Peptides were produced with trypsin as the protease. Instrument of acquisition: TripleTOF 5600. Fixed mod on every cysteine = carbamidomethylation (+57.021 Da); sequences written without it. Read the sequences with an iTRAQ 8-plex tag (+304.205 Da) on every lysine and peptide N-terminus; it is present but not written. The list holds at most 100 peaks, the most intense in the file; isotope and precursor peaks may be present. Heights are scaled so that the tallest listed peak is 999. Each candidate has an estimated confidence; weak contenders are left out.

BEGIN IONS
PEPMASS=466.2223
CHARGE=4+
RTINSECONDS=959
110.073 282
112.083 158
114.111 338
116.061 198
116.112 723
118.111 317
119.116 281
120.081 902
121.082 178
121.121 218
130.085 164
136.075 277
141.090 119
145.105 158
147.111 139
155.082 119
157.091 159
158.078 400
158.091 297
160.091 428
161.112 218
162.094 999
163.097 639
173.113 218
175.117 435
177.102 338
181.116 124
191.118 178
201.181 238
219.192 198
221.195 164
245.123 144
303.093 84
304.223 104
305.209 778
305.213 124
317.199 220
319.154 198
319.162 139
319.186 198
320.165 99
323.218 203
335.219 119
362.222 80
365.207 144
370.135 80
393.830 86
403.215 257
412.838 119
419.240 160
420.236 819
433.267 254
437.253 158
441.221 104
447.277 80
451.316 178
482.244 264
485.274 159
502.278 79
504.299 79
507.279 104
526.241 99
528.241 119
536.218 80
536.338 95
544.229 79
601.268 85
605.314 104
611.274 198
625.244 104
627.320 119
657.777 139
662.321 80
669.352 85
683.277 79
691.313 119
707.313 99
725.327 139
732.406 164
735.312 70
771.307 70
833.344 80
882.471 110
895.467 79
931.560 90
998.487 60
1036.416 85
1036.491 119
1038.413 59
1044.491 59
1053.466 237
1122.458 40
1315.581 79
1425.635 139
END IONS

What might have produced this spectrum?
DQGGFGDRNEYGSR - very strong

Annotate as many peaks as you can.
114.111 -> tag reporter; 116.112 -> tag reporter; 118.111 -> tag reporter; 119.116 -> tag reporter; 121.121 -> tag reporter; 136.075 -> imm(Y); 158.091 -> y(1)-NH3; 160.091 -> y(3)++; 175.117 -> y(1); 245.123 -> y(2)-NH3; 305.213 -> intact tag; 420.236 -> b(1); 441.221 -> y(7)++; 482.244 -> y(4); 605.314 -> b(3); 611.274 -> y(5); 707.313 -> y(6)-H2O; 725.327 -> y(6); 1053.466 -> y(9); 1425.635 -> y(13)-NH3

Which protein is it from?
K Homology domain-containing protein (KHSRP, A0ABI8ASL3), residues 310 to 323.

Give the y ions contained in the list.
y1, y3, y4, y5, y6, y7 and y9.

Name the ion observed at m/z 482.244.
The signal at m/z 482.244 corresponds to y(4), namely the last 4 residues (YGSR), charge 1+.

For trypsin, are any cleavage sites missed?
No cut occurred after R8, so the count is 1.